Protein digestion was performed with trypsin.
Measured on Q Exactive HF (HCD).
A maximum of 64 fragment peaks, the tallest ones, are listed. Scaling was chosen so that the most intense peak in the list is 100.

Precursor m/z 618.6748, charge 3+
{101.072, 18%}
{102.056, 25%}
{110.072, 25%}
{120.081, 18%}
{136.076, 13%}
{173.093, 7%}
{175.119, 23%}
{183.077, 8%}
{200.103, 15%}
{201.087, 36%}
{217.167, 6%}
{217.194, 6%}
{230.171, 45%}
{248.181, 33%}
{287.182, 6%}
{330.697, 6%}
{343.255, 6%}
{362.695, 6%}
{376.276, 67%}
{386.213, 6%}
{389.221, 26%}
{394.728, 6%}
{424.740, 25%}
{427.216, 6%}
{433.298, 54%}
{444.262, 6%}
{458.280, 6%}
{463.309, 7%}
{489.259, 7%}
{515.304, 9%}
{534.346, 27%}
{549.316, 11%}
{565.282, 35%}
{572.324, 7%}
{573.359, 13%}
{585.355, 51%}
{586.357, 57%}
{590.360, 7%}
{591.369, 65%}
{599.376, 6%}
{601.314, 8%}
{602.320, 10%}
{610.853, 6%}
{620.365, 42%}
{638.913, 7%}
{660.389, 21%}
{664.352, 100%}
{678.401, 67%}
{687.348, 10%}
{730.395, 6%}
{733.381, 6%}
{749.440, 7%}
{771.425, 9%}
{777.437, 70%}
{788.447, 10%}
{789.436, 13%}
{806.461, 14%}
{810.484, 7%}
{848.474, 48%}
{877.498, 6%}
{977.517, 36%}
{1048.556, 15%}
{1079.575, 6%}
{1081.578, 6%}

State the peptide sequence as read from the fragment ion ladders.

The 3+ precursor at m/z 618.6748 corresponds to a neutral mass of 1853.003 Da.

y series from the C-terminal end, starting value H2O + H+ (19.018):
y1 376.276: +357.258 = K(+229.16)
y2 433.298: +57.022 = G
y3 534.346: +101.048 = T
y4 591.369: +57.023 = G
y5 678.401: +87.032 = S
y6 806.461: +128.060 = Q
y7 877.498: +71.037 = A
How far from the last y ion to MH+? 976.51 = a gap of unknown composition

Starting from a proton (1.007), the b series reads from the N-terminus:
b? 565.282: +564.275 = a gap of unknown composition
b? 664.352: +99.070 = V
b? 777.437: +113.085 = L/I
b? 848.474: +71.037 = A
b? 977.517: +129.043 = maybe E
b? 1048.556: +71.039 = A

Result: [564.275 Da]VLA[129.043 Da]AQSGTGK[+229.1629], incomplete where a mass is shown. Read L as L or I.

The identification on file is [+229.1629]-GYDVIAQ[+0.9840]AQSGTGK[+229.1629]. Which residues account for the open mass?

564.275 Da is [+229.1629]-GYD, whose residues add up to 564.275.
129.043 Da is Q[+0.9840], whose residues add up to 129.043.
Calculated mass 1852.994 Da; observed 1853.003 Da.

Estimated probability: 0.99
Annotated peaks: 101.072 is immonium Q; 136.076 is immonium Y; 173.093 is internal AQ[+0.9840]-28; 200.103 is internal AQ; 201.087 is internal AQ[+0.9840]; 230.171 is whole tag; 287.182 is y4-18^2; 330.697 is y5-18^2; 376.276 is y1; 394.728 is y6-18^2; 433.298 is y2; 534.346 is y3; 565.282 is b3; 573.359 is y4-18; 591.369 is y4; 660.389 is y5-18; 664.352 is b4; 678.401 is y5; 749.440 is a5; 777.437 is b5; 788.447 is y6-18; 789.436 is y6-17; 806.461 is y6; 848.474 is b6; 877.498 is y7; 977.517 is b7; 1048.556 is b8